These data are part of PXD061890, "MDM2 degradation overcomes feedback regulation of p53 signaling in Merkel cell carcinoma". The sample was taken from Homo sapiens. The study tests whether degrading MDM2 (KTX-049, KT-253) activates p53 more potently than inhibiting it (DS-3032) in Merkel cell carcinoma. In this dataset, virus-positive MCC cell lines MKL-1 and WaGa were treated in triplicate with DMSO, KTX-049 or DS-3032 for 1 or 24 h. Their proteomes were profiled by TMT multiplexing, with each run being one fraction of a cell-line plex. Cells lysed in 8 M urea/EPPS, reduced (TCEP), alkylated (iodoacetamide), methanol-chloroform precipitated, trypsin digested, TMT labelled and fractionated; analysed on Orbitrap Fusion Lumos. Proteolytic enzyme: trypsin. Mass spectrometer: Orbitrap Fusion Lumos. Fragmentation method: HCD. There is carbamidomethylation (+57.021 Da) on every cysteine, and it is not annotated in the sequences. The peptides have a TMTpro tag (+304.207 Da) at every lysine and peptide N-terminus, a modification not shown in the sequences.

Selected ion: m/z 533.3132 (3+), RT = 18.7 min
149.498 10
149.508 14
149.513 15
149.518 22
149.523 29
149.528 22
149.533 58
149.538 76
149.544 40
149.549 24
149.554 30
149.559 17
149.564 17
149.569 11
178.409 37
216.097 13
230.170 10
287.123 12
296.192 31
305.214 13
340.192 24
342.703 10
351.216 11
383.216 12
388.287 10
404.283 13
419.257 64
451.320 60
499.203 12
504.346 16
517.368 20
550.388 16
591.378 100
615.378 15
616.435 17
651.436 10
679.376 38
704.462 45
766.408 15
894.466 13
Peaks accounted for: 451.320 (y1 +K) | 591.378 (y3 +GT(-h2o)) | 296.192 (y3²⁺) | 704.462 (y4 +L) | 419.257 (b1 +N) | 679.376 (b3 +LM(ox)) | 766.408 (b4 +S) | 894.466 (b5 +Q) | 615.378 (b3-CH4SO) | 504.346 (a2) | 305.214 (whole tag)
Suggested sequence: NLM(ox)SQLGT(-h2o)K
Probability: 0.90
Modified residues: oxidation on M3 and dehydration on T8
Error: +1.4 ppm
Source protein: Syntaxin-12 (STX12, Q86Y82)